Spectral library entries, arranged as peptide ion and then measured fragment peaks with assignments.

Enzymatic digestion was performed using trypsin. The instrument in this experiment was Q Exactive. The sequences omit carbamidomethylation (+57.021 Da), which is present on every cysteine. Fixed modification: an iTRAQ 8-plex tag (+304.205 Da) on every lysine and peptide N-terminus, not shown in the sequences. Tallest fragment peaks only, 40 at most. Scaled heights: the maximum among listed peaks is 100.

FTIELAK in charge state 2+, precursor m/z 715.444
BEGIN PEAKS
201.18|100
219.19|67
451.32|56 = y1
143.10|54
1125.68|49
452.27|48 = b1
110.07|43
145.11|38
305.21|36 = intact tag
203.18|35
147.11|35
136.08|33
795.45|33 = b4
522.35|32 = y2
205.19|27
166.10|23
161.11|22
553.32|22 = b2
145.10|20
323.22|19
149.12|18
535.31|18 = b2-H2O
979.58|18 = b6
175.12|18
978.61|17 = y6
420.23|17
221.19|17
908.54|17 = b5
139.09|16
223.20|15
141.10|15
418.29|14
141.09|14
635.44|14 = y3
764.47|14 = y4
666.41|13 = b3
424.28|13 = a1
259.09|12
261.10|12
165.12|11
END PEAKS
Probability: 0.99

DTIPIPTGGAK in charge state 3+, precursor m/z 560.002
BEGIN PEAKS
634.37|100 = b3
521.29|97 = b2
451.31|52 = y1
201.18|49
420.24|46 = b1
255.09|44
223.10|42
175.12|41
636.39|39 = y4
219.19|37
171.11|34 = PT-CO internal
192.12|33
816.48|31 = y6-H2O
110.07|31
257.09|31
143.10|30
616.36|28 = b3-H2O
417.75|28 = y6^2+
503.27|27 = b2-H2O
834.49|25 = y6
166.10|25
162.09|24
183.15|24
136.08|23
205.19|22
737.45|22 = y5
305.21|21
147.11|20
203.18|18
145.11|18
747.43|18
844.50|17 = b5
731.42|16 = b4
590.34|16
606.37|16 = a3
161.11|15
160.11|15
199.11|15 = PT internal
261.10|14
259.09|13
END PEAKS
Probability: 0.99